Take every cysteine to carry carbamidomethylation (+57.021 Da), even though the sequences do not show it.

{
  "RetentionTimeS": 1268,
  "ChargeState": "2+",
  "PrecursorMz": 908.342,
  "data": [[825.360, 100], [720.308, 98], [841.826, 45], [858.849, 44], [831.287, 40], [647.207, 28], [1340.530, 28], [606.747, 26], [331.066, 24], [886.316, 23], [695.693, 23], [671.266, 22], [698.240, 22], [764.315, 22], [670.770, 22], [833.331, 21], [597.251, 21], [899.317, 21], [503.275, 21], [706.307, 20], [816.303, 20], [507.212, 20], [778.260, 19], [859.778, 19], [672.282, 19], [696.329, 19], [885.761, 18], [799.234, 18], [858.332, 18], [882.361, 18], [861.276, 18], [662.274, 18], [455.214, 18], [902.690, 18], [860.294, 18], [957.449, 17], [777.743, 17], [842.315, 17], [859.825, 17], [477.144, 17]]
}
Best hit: KPEDPEECPEEVY[Phospho]D - 0.70
Precursor neutral mass: 1814.669 Da
Fragment matches: 455.214 int PEEV; 597.251 b10-H2O++; 670.770 b11++; 671.266 b11++ M+1; 696.329 b6; 720.308 b12++; 825.360 b7; 831.287 y6; 841.826 b13++; 899.317 parent-H2O++; 1340.530 b11

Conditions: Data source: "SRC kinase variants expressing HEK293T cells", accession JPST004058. The sample is from Homo sapiens. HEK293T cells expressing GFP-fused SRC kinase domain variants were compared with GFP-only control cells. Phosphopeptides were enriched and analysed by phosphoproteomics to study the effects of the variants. Recorded for this sample: strain: HEK293T; material: cell lysate; extract: TiO2 phosphopeptide enrichment. Protease: trypsin.